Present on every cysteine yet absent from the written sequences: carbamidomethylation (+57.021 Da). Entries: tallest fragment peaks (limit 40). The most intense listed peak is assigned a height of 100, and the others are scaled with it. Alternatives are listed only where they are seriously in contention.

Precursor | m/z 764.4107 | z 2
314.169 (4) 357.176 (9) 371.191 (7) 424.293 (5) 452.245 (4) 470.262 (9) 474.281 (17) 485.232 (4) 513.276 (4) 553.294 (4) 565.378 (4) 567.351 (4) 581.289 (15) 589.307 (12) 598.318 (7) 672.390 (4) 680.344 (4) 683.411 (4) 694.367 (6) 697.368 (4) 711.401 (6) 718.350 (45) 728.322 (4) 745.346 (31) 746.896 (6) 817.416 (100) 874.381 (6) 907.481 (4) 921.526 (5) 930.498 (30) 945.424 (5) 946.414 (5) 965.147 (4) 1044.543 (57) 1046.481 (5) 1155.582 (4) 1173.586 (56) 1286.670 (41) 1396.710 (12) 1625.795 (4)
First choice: LQLENIVEDLWR
Confidence: 99%
Chemical formula: C69H110N18O21 | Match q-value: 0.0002 | From protein: Dynein regulatory complex subunit 2 (Ccdc65, Q8VHI7) | Organism: Mus musculus | Observed mass: 1526.807 Da | Stretches of unproven order: L1-Q2, L10-R12
Peaks accounted for:
314.169 (4)(?) 357.176 (9)(internal LEN) 371.191 (7)(internal QLE) 424.293 (5)(?) 452.245 (4)(?) 470.262 (9)(internal LENI) 474.281 (17)(y3) 485.232 (4)(internal QLEN) 513.276 (4)(?) 553.294 (4)(?) 565.378 (4)(?) 567.351 (4)(?) 581.289 (15)(b5-NH3) 589.307 (12)(y4) 598.318 (7)(b5) 672.390 (4)(?) 680.344 (4)(?) 683.411 (4)(a6) 694.367 (6)(?) 697.368 (4)(?) 711.401 (6)(b6) 718.350 (45)(y5) 728.322 (4)(?) 745.346 (31)(?) 746.896 (6)(?) 817.416 (100)(y6) 874.381 (6)(?) 907.481 (4)(?) 921.526 (5)(?) 930.498 (30)(y7) 945.424 (5)(?) 946.414 (5)(?) 965.147 (4)(?) 1044.543 (57)(y8) 1046.481 (5)(?) 1155.582 (4)(y9-H2O) 1173.586 (56)(y9) 1286.670 (41)(y10) 1396.710 (12)(y11-H2O) 1625.795 (4)(?)

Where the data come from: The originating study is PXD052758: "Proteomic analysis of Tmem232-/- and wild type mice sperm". Species of origin: Mus musculus. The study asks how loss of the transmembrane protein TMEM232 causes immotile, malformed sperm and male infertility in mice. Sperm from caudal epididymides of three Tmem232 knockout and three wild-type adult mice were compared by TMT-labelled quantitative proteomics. Sample conditions: material: sperm from caudal epididymis; time: 8 weeks old; multiplexed genotypes: Tmem232 knockout and wild type. Protease: trypsin. The instrument in this experiment was timsTOF Pro. Fragments with a clear isotope pattern were recalculated as singly charged ions.